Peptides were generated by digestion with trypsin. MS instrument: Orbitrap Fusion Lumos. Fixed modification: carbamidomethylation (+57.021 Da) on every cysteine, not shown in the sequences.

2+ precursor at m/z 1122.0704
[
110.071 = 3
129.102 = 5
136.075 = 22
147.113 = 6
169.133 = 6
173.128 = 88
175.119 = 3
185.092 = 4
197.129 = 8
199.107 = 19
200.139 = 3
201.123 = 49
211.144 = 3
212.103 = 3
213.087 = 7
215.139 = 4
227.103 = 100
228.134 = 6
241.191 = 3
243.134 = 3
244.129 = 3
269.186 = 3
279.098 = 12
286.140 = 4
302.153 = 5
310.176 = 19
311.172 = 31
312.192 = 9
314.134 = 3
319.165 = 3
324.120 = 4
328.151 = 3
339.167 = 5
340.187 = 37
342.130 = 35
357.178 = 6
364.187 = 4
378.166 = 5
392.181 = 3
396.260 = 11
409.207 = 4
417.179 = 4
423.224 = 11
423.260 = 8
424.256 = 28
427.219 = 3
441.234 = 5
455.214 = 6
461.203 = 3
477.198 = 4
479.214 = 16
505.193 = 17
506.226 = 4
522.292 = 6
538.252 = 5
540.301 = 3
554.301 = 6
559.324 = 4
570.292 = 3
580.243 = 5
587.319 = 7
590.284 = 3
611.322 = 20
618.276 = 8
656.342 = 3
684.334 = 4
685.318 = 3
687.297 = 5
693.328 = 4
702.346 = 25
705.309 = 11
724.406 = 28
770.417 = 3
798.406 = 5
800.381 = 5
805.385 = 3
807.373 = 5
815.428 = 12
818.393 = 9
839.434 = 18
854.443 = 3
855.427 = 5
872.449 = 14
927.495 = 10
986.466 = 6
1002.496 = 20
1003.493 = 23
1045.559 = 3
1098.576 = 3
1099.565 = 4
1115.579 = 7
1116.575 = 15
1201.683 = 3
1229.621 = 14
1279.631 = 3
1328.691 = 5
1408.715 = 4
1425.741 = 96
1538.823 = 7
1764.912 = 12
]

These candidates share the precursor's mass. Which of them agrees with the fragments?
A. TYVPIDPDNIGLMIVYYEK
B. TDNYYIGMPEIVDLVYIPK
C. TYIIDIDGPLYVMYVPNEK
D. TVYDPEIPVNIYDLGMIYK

D, i.e. TVYDPEIPVNIYDLGMIYK. b and y ions matched in the spectrum: 3 for A, 1 for B, 1 for C and 19 for D.

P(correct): 99%
Peaks accounted for:
129.102  y1-H2O
136.075  immonium Y
147.113  y1
169.133  int. PV-CO
173.128  a2
185.092  int. DP-CO
197.129  int. PV
199.107  int. PE-CO
200.139  int. NI-CO
201.123  b2
211.144  int. IP
213.087  int. DP
215.139  int. EI-CO
227.103  int. PE
228.134  int. NI
243.134  int. EI
279.098  int. YD
286.140  int. DLG
302.153  int. LGM
310.176  y2
311.172  int. PVN
324.120  int. DPE-H2O
340.187  int. PEI
342.130  int. DPE
364.187  b3
378.166  int. VYD
392.181  int. IYD
417.179  int. DLGM
423.260  y3
424.256  int. IPVN
455.214  int. DPEI
461.203  b4-H2O
479.214  b4
505.193  int. YDPE
506.226  int. NIYD
554.301  y4
587.319  int. PVNIY
611.322  y5
656.342  y11-NH3²⁺
687.297  b6-H2O
702.346  int. PVNIYD
705.309  b6
724.406  y6
800.381  b7-H2O
818.393  b7
839.434  y7
1002.496  y8
1003.493  y8 iso1
1115.579  y9
1229.621  y10
1328.691  y11
1408.715  y12-NH3
1425.741  y12
1538.823  y13
1764.912  y15